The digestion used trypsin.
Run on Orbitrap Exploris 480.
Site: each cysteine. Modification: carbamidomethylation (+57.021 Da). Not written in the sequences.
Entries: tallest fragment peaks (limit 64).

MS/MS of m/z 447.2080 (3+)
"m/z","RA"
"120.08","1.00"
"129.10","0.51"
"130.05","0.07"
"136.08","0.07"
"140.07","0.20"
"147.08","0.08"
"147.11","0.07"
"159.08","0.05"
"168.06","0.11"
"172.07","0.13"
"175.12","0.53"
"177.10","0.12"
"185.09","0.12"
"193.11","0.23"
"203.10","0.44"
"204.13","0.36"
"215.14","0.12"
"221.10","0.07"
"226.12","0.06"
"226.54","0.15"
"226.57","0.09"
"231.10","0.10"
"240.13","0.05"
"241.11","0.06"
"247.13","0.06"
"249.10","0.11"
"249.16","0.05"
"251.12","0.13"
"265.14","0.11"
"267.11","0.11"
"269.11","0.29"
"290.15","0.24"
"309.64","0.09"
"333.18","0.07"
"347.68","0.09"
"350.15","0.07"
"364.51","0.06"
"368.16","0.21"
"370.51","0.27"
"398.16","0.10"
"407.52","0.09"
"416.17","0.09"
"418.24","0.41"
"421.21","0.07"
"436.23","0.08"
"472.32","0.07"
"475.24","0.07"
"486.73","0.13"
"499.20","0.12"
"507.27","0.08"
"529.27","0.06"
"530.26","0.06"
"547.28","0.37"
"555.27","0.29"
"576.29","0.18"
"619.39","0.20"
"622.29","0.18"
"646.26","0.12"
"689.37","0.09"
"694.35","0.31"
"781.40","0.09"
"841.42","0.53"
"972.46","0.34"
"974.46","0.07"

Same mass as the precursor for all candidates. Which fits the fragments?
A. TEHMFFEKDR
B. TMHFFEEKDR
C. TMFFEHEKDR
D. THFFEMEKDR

A, sequence TEHMFFEKDR.

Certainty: 99%
Matched peaks: y1 (175.12), y2 (290.15), y3 (418.24), y4 (547.28), y5 (694.35), y5++ (347.68), y6 (841.42), y6++ (421.21), y7 (972.46), y7++ (486.73), y8++ (555.27), y8+++ (370.51), b2 (231.10), b3 (368.16), b4 (499.20), b5 (646.26), y4-H2O (529.27), y4-H2O++ (265.14), b3-H2O (350.15), a2 (203.10), int HM-CO (241.11), int EH-H2O (249.10), int EH (267.11), int HM (269.11), int HMF (416.17), immonium F (120.08)